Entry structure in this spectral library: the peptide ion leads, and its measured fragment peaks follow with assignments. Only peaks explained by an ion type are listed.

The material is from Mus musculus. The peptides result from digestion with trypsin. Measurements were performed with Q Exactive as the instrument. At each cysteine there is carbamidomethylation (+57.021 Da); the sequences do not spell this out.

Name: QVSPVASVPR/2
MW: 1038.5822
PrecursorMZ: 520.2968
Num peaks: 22
101.071 11 a1
143.118 29 int. VA-CO
169.133 32 int. PV-CO
171.113 21 int. VA
175.119 24 y1
185.092 13 int. SP
197.128 14 int. PV
200.139 70 a2
210.123 27 b2-H2O
211.107 12 b2-NH3
228.134 25 b2
255.145 14 y2-NH3
272.171 19 y2
297.156 27 b3-H2O
298.136 9 b3-NH3
315.166 11 b3
363.219 24 y7++
458.271 28 y4
529.309 64 y5
628.376 23 y6
725.430 74 y7
812.462 100 y8
Assignment confidence: high

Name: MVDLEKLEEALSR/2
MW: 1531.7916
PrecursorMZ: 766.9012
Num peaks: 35
104.053 30 M immonium
175.119 14 y1
201.123 15 int. LS
203.121 82 a2
229.118 15 int. DL
231.116 32 b2
240.134 17 int. EK-H2O
243.133 3 int. LE
245.123 3 y2-NH3
258.144 3 int. EK
262.150 12 y2
346.142 100 b3
358.161 16 int. DLE
431.230 15 a4
446.272 20 y4
459.224 16 b4
473.271 14 y8++
528.788 3 y9-H2O++
537.792 3 y9++
575.313 22 y5
588.266 8 b5
594.336 15 y10++
651.848 35 y11++
701.384 17 y12++
704.356 56 y6
757.900 6 precursor-H2O++
758.393 7 precursor-NH3++
817.440 86 y7
829.442 10 b7
945.535 69 y8
1056.566 3 y9-H2O
1057.566 3 y9-H2O M+1
1074.577 49 y9
1187.662 16 y10
1302.689 46 y11
Assignment confidence: high

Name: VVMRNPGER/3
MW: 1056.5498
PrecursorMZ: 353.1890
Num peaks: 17
104.053 8 M immonium
112.087 7 R-NH3 immonium
158.092 6 y1-NH3
171.149 43 a2
175.119 35 y1
199.144 7 b2
229.622 7 y4++
361.182 8 y3
364.693 6 y6++
402.191 5 int. MRN
421.701 6 y7-NH3++
430.213 100 y7++
458.235 17 y4
471.234 5 y8-NH3++
479.747 85 y8++
572.274 11 y5
711.352 7 y6-NH3
Assignment confidence: high